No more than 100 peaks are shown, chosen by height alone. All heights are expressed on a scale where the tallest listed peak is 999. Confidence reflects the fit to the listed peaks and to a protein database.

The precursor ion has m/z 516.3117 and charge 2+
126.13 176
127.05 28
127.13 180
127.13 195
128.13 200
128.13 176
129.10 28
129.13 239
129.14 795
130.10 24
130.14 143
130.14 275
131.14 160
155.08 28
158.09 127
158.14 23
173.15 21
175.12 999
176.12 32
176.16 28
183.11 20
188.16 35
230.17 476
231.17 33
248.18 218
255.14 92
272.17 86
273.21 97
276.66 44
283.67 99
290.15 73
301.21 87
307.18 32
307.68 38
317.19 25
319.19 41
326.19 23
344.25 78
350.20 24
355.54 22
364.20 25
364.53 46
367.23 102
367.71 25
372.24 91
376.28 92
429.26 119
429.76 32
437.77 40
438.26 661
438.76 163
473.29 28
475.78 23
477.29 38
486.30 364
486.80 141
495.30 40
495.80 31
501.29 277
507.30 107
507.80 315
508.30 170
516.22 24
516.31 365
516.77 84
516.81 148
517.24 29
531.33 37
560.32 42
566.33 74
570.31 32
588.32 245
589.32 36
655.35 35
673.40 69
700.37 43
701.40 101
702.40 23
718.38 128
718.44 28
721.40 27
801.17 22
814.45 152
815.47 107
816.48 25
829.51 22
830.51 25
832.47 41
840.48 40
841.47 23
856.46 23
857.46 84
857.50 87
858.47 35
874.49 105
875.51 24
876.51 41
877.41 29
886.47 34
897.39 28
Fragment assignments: 126.13: reporter ion, 127.13: reporter ion, 127.13: reporter ion, 128.13: reporter ion, 128.13: reporter ion, 129.13: reporter ion, 129.14: reporter ion, 130.14: reporter ion, 130.14: reporter ion, 131.14: reporter ion, 158.09: y1-NH3, 175.12: y1, 176.12: y1 13C, 230.17: cleaved tag, 231.17: cleaved tag 13C, 273.21: a1, 301.21: b1, 344.25: a2, 372.24: b2, 429.26: b6²⁺, 429.76: b6²⁺ 13C, 473.29: a3, 501.29: b3, 507.30: p-H2O²⁺, 507.80: p-NH3²⁺, 508.30: p-NH3²⁺ 13C, 516.31: p²⁺, 516.81: p²⁺ 13C, 531.33: y4, 560.32: a4, 570.31: b4-H2O, 588.32: b4, 589.32: b4 13C, 673.40: a5, 701.40: b5, 702.40: b5 13C, 829.51: a6, 840.48: b6-NH3, 857.50: b6
Rank 1: [+229.1629]-AAESIRR
Confidence in the match: moderate
Lower-ranked matches: [+229.1629]-AAESLRR (very weak)
I/L variants: identical fragment masses.
Precursor neutral mass: 1030.609 Da

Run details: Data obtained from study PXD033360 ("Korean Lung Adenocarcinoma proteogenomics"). The analysed material came from Homo sapiens. Experimental condition: material: lung tissue; clinical group: never-smoker lung adenocarcinoma without EGFR or ALK alteration; extract: tryptic peptides, high-pH reversed-phase fraction, global proteome; fraction: 1. Enzyme: trypsin. The instrument in this experiment was Q Exactive; ions were fragmented by HCD.